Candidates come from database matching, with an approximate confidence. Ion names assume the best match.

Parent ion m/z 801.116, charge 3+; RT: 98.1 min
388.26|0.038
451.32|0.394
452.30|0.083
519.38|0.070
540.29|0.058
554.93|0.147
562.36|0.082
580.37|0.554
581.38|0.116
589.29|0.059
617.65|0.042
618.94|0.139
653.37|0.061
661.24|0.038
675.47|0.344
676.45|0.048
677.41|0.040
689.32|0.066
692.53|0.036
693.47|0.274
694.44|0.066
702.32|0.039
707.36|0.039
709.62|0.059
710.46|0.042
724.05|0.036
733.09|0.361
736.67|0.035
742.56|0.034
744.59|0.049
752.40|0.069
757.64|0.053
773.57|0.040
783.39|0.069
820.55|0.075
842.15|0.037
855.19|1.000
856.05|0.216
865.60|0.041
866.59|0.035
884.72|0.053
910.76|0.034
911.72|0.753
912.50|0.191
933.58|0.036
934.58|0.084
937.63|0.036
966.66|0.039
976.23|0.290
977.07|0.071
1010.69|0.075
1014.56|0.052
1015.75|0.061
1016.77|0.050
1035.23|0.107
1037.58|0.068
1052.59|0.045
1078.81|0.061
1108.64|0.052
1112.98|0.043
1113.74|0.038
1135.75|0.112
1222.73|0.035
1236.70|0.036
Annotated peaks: 451.32: y1 | 452.30: y1 iso1 | 554.93: b7 2+ | 562.36: y2-H2O | 580.37: y2 | 581.38: y2 iso1 | 618.94: b8 2+ | 675.47: b9 2+ | 693.47: y3 | 694.44: y3 iso1 | 733.09: b10 2+ | 855.19: b12 2+ | 911.72: b13 2+ | 937.63: y5 | 966.66: b5 | 976.23: b14 2+ or y14-H2O 2+ | 1037.58: b6 | 1052.59: y6 | 1108.64: b7 | 1236.70: b8
Peptide call: (+304.21)-QLYQEAAQLDMLLEK(+304.21)
Probability: 99%
Mods: a TMTpro tag on the N-terminus and a TMTpro tag on K15
Elemental formula: C95[13C]14H179N21[15N]4O32S
Theoretical neutral mass: 2400.3220 Da
Explained intensity: 65%
Cleavages seen: 9 of 14
Protein's organism: Homo sapiens
Observed mass: 2400.326 Da
Termini: one end was not made by the enzyme
Residues the ladder does not order: Q1-E5, M11-L12

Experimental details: The sample analysed here came from Homo sapiens. The sample: material: retina (macular punch inferior to fovea); mixed in multiplex: post-mortem interval 12 h and 18 h, 7 donors; fraction: high pH fraction 27% acetonitrile. Digestion of the proteins employed trypsin. Spectra from Orbitrap Eclipse, fragmentation method CID. Fragment tolerance: 0.5 m/z.